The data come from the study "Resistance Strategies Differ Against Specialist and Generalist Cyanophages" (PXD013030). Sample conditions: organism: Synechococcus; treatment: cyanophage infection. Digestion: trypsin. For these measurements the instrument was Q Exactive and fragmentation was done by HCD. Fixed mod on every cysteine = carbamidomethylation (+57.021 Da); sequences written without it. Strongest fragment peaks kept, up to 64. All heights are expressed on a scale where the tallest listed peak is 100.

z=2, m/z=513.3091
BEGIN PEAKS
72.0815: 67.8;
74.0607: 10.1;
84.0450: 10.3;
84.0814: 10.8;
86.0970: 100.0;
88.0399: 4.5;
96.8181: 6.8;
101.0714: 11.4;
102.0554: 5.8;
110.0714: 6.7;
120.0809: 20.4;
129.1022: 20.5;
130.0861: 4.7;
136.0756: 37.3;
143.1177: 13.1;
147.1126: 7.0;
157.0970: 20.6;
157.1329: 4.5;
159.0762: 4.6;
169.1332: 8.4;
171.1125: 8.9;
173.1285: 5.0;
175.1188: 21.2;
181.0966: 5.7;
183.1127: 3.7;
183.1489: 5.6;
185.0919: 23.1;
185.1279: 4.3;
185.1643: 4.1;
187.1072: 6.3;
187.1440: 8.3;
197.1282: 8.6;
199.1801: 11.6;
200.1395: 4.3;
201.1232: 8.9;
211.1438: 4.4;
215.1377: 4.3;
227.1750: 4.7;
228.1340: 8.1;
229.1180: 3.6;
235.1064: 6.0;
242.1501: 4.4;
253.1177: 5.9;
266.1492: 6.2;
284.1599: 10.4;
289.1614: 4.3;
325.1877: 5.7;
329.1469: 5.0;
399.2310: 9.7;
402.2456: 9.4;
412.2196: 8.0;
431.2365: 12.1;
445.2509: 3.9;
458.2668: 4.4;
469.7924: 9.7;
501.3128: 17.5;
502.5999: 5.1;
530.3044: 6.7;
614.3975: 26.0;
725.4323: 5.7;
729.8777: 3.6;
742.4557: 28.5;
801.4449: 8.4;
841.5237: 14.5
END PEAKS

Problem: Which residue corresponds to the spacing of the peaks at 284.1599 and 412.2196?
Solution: Subtraction gives 128.0597, which matches the residue mass of glutamine (Q) (128.0586).

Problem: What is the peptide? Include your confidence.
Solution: SPVQLVLNR - 0.99

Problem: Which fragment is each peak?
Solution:
V immonium: 72.0815
Q-NH3 immonium: 84.0450
L/I immonium: 86.0970
Q immonium: 101.0714
a2: 157.0970
internal-PV-CO: 169.1332
y1: 175.1188
b2: 185.0919
internal-PV: 197.1282
internal-VQ-CO: 200.1395
internal-VQ: 228.1340
internal-QL: 242.1501
b3-H2O: 266.1492
b3: 284.1599
y2: 289.1614
internal-PVQ: 325.1877
y3: 402.2456
b4: 412.2196
y8++: 469.7924
y4: 501.3128
y5: 614.3975
y6-NH3: 725.4323
y6: 742.4557
y7: 841.5237

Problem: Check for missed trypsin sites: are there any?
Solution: No.

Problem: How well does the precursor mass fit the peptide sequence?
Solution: The expected m/z is 513.3087, making the error +0.7 ppm.

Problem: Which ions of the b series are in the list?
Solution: b2, b3 and b4.